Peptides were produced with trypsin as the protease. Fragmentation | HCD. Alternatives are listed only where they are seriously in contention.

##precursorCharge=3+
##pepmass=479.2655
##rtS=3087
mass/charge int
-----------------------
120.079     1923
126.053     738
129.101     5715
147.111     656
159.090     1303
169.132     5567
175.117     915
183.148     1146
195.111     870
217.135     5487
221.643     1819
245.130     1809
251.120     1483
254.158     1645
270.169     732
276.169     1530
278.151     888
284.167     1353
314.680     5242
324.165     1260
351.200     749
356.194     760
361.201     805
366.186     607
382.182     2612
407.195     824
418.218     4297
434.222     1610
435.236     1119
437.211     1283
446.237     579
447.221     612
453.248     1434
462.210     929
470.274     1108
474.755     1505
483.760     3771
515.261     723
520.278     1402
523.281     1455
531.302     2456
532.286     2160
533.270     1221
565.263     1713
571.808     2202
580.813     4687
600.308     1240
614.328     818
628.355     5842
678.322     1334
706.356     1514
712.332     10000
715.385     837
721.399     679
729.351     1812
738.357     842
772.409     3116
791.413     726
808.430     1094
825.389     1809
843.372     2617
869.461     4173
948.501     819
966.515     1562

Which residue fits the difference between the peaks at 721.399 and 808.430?
A difference of 87.031 is observed; it matches serine (S), residue mass 87.032.

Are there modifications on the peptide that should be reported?
No, nothing to report.

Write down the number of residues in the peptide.
The peptide has 13 residues.

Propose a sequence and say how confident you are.
FKPPPPGSPIGWR (confidence 99%)

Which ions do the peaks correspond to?
120.08 immonium F, 159.09 immonium W, 175.12 y_1+, 195.11 internal PP, 276.17 b_2+, 284.17 b_5++, 314.68 y_5++, 356.19 b_3-NH3+, 361.20 y_2+, 418.22 y_3+, 435.24 y_8++, 446.24 internal PPPPG, 453.25 b_9++, 470.27 b_4+, 474.76 y_9-H2O++, 483.76 y_9++, 523.28 y_10-H2O++, 531.30 y_4+, 532.29 y_10++, 533.27 internal PPPPGS, 571.81 y_11-H2O++, 580.81 y_11++, 628.36 y_5+, 715.39 y_6+, 721.40 b_7+, 772.41 y_7+, 791.41 b_8-NH3+, 808.43 b_8+, 869.46 y_8+, 948.50 y_9-H2O+, 966.52 y_9+

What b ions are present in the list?
b2, b4, b5, b7, b8 and b9.